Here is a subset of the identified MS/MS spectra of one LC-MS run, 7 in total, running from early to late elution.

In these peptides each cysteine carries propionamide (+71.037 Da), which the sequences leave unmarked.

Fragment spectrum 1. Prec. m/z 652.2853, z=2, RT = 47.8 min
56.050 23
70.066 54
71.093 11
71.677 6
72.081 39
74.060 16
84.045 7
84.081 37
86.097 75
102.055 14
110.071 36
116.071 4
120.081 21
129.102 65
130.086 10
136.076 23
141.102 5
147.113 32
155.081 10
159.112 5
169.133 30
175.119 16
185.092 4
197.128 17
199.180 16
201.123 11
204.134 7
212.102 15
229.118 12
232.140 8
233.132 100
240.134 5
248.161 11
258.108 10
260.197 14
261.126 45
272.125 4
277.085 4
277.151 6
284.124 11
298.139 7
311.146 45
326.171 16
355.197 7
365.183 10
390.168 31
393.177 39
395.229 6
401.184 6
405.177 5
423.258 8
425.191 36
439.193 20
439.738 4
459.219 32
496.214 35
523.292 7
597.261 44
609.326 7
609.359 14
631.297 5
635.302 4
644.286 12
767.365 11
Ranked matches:
#1 M[Oxidation]LENFFSEDR: high, 85%
Modifications: oxidation on M1 | Protein match: Olfactory receptor 5K4 (OR5K4, A6NMS3) | Observed mass: 1302.556 Da
Explained peaks:
imm E-H2O: 84.045
imm L/I: 86.097
imm E: 102.055
imm F: 120.081
y1: 175.119
b2-CH4SO: 197.128
a2: 233.132
b2: 261.126
b3-CH4SO: 326.171
b3: 390.168
y3-H2O: 401.184

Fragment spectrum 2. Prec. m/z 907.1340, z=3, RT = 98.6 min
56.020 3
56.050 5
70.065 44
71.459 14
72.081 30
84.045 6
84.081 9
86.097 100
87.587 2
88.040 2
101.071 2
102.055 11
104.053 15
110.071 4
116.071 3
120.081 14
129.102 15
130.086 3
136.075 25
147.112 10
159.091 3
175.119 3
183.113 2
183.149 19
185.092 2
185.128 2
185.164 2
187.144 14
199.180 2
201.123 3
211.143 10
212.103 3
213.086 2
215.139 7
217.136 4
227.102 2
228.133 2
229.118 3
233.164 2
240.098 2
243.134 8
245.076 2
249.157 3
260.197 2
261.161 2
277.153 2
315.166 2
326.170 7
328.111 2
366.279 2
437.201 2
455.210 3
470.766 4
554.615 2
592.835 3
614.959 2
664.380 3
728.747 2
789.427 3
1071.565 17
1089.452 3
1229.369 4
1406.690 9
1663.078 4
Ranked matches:
#1 KHGLEVIYMIEPIDEYCVQQLK: high, 90%
Modifications: only the fixed ones | Protein match: Heat shock protein HSP 90-alpha (HSP90AA1, P07900) | Observed mass: 2718.380 Da
Explained peaks:
imm P: 70.065
imm V: 72.081
imm E-H2O: 84.045
imm K-NH3: 84.081
imm L/I: 86.097
imm D: 88.040
imm Q: 101.071
imm E: 102.055
imm M: 104.053
imm H: 110.071
y1-H2O: 129.102
y1-NH3: 130.086
imm Y: 136.075
y1: 147.112
PI-CO internal: 183.149
EV-CO internal: 201.123
PI internal: 211.143
LE-CO internal: 215.139
EP internal: 227.102
VQ internal: 228.133
EV internal: 229.118
LE internal: 243.134
DE internal: 245.076
IY-CO internal: 249.157
y2: 260.197
IY internal: 277.153
PID internal: 326.170
EPID internal: 455.210
b8^2: 470.766
b10^2: 592.835
b6: 664.380
y6: 789.427
b9: 1071.565
y11: 1406.690

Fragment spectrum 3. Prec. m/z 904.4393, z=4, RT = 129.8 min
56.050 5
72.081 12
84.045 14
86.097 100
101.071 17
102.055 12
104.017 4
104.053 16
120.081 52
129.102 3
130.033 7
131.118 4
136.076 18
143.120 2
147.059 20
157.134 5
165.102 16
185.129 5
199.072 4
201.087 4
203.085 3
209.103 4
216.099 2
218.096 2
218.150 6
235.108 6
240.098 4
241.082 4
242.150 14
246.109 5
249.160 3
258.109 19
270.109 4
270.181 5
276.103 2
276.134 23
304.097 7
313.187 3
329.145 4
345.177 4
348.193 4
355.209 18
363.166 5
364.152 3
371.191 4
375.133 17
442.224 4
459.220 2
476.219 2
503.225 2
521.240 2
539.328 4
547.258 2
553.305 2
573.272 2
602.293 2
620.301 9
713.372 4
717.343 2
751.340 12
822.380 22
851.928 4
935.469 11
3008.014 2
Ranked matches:
#1 FQSSAVMALQEACEAYLVGLFEDTNLCAIHAK: high, 90%
Modifications: only the fixed ones | Protein match: Histone H3.1 (H3C1, P68431) | Observed mass: 3613.728 Da
Explained peaks:
imm V: 72.081
imm E-H2O: 84.045
imm L/I: 86.097
imm Q: 101.071
imm E: 102.055
imm M: 104.053
imm F: 120.081
y1-H2O: 129.102
imm Y: 136.076
AL-CO internal: 157.134
AL internal: 185.129
EA internal: 201.087
MA internal: 203.085
HA internal: 209.103
QS internal: 216.099
y2: 218.150
AY internal: 235.108
QE-H2O internal: 240.098
LQ internal: 242.150
SSA internal: 246.109
QE internal: 258.109
LVG internal: 270.181
CE-CO internal: 276.103
b2: 276.134
CE internal: 304.097
ALQ internal: 313.187
QEA internal: 329.145
SSAV internal: 345.177
AYL internal: 348.193
y3: 355.209
b3: 363.166
EAY internal: 364.152
LQE internal: 371.191
EAC internal: 375.133
b5-H2O: 503.225
b5: 521.240
y5: 539.328
b6-H2O: 602.293
b6: 620.301
y6: 713.372
b7: 751.340
b8: 822.380
b9: 935.469

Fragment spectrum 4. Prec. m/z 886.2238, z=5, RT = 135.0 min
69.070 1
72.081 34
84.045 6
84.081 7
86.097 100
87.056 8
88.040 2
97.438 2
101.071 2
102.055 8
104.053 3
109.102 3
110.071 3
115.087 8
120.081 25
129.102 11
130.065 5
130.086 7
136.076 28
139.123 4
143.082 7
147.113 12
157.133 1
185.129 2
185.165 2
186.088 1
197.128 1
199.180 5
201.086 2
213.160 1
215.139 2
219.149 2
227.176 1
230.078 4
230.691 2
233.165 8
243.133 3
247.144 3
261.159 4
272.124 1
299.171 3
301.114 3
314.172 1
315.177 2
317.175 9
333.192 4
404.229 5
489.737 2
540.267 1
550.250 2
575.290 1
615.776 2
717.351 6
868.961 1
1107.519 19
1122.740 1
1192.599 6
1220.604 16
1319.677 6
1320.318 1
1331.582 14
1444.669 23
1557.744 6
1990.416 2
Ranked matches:
#1 AAEQAHLWAELVFLYDKYEEYDNAIITMMNHPTDAWK: high, 90%
Modifications: none | Protein match: Clathrin heavy chain 1 (CLTC, Q00610) | Observed mass: 4426.083 Da
Explained peaks:
imm V: 72.081
imm E-H2O: 84.045
imm K-NH3: 84.081
imm L/I: 86.097
imm N: 87.056
imm D: 88.040
imm Q: 101.071
imm E: 102.055
imm M: 104.053
imm H: 110.071
a2: 115.087
imm F: 120.081
y1-H2O: 129.102
y1-NH3: 130.086
imm Y: 136.076
b2: 143.082
y1: 147.113
AI-CO internal: 157.133
AI internal: 185.129
LV-CO internal: 185.165
NA internal: 186.088
IT-H2O internal: 197.128
II-CO internal: 199.180
AE internal: 201.086
LV internal: 213.160
IT internal: 215.139
VF-CO internal: 219.149
II internal: 227.176
DN internal: 230.078
FL-CO internal: 233.165
EL internal: 243.133
VF internal: 247.144
FL internal: 261.159
b3: 272.124
NAI internal: 299.171
DNA internal: 301.114
AEL internal: 314.172
y2: 333.192
y3: 404.229
b9^2: 489.737
y9^2: 550.250
y10^2: 615.776
y6: 717.351
b10: 1107.519
b11: 1220.604
b12: 1319.677
y11: 1331.582
y12: 1444.669
y13: 1557.744

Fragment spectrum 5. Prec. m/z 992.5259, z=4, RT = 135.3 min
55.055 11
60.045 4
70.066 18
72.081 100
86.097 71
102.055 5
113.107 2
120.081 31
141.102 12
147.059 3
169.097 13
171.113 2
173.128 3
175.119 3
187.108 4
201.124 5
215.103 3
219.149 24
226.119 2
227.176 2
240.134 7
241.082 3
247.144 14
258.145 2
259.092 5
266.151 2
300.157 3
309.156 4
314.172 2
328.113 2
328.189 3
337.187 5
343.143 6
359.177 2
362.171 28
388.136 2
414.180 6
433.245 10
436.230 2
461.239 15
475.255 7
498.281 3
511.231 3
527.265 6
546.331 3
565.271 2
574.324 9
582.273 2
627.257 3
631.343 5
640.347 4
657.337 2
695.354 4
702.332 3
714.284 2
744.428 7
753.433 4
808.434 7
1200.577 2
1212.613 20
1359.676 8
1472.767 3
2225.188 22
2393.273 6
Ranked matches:
#1 FVDVLGLEEESLGSVPAPACALLLLFPLTAQHENFR: high, 90%
Modifications: only the fixed ones | Protein match: Ubiquitin carboxyl-terminal hydrolase isozyme L1 (UCHL1, P09936) | Observed mass: 3966.074 Da
Explained peaks:
imm S: 60.045
imm P: 70.066
imm V: 72.081
imm L/I: 86.097
imm E: 102.055
imm F: 120.081
PA-CO internal: 141.102
PA internal: 169.097
LG internal: 171.113
SL-CO internal: 173.128
y1: 175.119
SV internal: 187.108
SL internal: 201.124
VD internal: 215.103
a2: 219.149
LL internal: 227.176
APA internal: 240.134
EE-H2O internal: 241.082
b2: 247.144
SLG internal: 258.145
EE internal: 259.092
PAP internal: 266.151
GLE internal: 300.157
VDV internal: 314.172
DVL internal: 328.189
PAPA internal: 337.187
PAC internal: 343.143
CAL internal: 359.177
b3: 362.171
EEE internal: 388.136
APAC internal: 414.180
a4: 433.245
y3: 436.230
b4: 461.239
PAPAC internal: 511.231
PACAL internal: 527.265
a5: 546.331
y4: 565.271
b5: 574.324
PAPACA internal: 582.273
b6: 631.343
PACALL internal: 640.347
y5: 702.332
b7: 744.428
b11-H2O: 1200.577
y10: 1212.613
y11: 1359.676
y12: 1472.767
y19: 2225.188
y21: 2393.273

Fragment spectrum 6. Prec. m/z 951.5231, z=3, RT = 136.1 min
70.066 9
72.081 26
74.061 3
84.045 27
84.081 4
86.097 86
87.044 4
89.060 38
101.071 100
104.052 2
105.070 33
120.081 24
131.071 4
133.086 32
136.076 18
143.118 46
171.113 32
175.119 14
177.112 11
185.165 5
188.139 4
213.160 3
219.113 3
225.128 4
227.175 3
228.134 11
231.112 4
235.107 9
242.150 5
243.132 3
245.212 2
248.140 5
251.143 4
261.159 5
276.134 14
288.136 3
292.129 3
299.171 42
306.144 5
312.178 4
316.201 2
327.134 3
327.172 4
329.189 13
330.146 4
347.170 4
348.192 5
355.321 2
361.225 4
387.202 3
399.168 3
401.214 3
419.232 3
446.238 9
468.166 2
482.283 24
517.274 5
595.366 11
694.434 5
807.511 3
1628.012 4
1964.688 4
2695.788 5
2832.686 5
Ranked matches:
#1 GLQFASFIVQYYGLVMDLLVLGLHR: high, 90%
Modifications: none | Protein match: Pre-mRNA-processing-splicing factor 8 (PRPF8, Q6P2Q9) | Observed mass: 2851.547 Da
Explained peaks:
imm V: 72.081
imm Q-NH3: 84.045
imm L/I: 86.097
imm Q: 101.071
imm M: 104.052
imm F: 120.081
imm Y: 136.076
a2: 143.118
b2: 171.113
y1: 175.119
IV-CO internal: 185.165
IV internal: 213.160
FA internal: 219.113
LL internal: 227.175
VQ internal: 228.134
SF internal: 235.107
LQ internal: 242.150
QF-CO internal: 248.140
FI internal: 261.159
QF internal: 276.134
FAS-H2O internal: 288.136
QY internal: 292.129
b3: 299.171
FAS internal: 306.144
y2: 312.178
YY internal: 327.134
QFA internal: 347.170
SFI internal: 348.192
b4: 446.238
y4: 482.283
b5: 517.274
y5: 595.366
y6: 694.434
y7: 807.511

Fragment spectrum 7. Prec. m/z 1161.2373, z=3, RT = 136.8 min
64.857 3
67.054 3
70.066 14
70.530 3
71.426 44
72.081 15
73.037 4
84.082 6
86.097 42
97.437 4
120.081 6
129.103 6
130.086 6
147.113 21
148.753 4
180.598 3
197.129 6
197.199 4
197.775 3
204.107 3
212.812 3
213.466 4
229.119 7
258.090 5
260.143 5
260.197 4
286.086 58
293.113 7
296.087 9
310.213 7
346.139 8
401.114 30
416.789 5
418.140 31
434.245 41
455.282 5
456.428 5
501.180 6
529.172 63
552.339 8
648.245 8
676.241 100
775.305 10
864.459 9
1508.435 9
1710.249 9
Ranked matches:
#1 [Gln->pyro-Glu]-QCDQFVAEYEPVLIEILVEVMDPSFVCLK: high, 90%
Modifications: cyclisation to pyroglutamate on the N-terminus | Protein match: Prosaposin (PSAP, P07602) | Observed mass: 3480.690 Da
Explained peaks:
imm P: 70.066
imm V: 72.081
imm K-NH3: 84.082
imm L/I: 86.097
imm F: 120.081
y1-H2O: 129.103
y1-NH3: 130.086
y1: 147.113
PV internal: 197.129
VE internal: 229.119
a2: 258.090
y2: 260.197
b2: 286.086
EY internal: 293.113
PVL internal: 310.213
b3: 401.114
CDQ internal: 418.140
y3: 434.245
a4: 501.180
b4: 529.172
PVLIE internal: 552.339
a5: 648.245
b5: 676.241
b6: 775.305
y7: 864.459

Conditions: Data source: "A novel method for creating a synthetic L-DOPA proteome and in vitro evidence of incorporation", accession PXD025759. The sample material stems from Homo sapiens. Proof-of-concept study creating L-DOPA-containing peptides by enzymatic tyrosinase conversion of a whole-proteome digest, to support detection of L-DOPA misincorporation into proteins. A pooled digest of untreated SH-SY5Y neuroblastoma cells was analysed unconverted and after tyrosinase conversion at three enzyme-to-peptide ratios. Digested with trypsin. The instrument in this experiment was Q Exactive.